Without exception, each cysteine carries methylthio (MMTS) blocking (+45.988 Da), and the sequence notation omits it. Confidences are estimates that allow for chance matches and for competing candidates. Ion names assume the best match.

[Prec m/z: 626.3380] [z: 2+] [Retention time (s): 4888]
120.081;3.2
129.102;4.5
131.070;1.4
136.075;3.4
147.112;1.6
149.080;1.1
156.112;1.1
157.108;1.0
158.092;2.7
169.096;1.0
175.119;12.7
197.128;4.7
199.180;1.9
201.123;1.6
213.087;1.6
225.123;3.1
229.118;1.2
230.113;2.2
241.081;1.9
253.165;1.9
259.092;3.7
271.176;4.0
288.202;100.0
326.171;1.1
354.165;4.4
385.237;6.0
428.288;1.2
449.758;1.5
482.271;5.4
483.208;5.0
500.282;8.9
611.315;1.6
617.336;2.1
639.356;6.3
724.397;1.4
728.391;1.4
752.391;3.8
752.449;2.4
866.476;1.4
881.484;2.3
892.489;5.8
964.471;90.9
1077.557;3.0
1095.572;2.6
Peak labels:
y2 288.20
b8 964.47
y1 175.12
y4 500.28
y5-NH3 639.36
y6^2 385.24
y4-H2O 482.27
b4 483.21
a2 197.13
b3 354.17
y2-NH3 271.18
b6 752.39
int EE 259.09
b2 225.12
b9 1077.56
y1-NH3 158.09
y7-NH3 881.48
p-H2O^2 617.34
int EE-H2O 241.08
int PD 213.09
int DL-CO 201.12
y7^2 449.76
a6 724.40
int DL 229.12
a3 326.17
y1-H2O 157.11
Proposed sequence: (-17.03)-QLEEIRPDLR
Confidence in the match: very strong
PTMs: cyclisation to pyroglutamate on the N-terminus
Molecular formula: C54H90N16O18
Monoisotopic mass: 1250.6619 Da
Backbone bonds with an ion: 6 of 9
Neutral mass: 1250.661 Da
Order not fixed by the main ion series: Q1-L2, I5-R6, P7-D8

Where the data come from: The biological source of the sample is Marchantia polymorpha. Protease: trypsin. Tandem mass spectra were obtained on Orbitrap Exploris 480 by means of HCD fragmentation.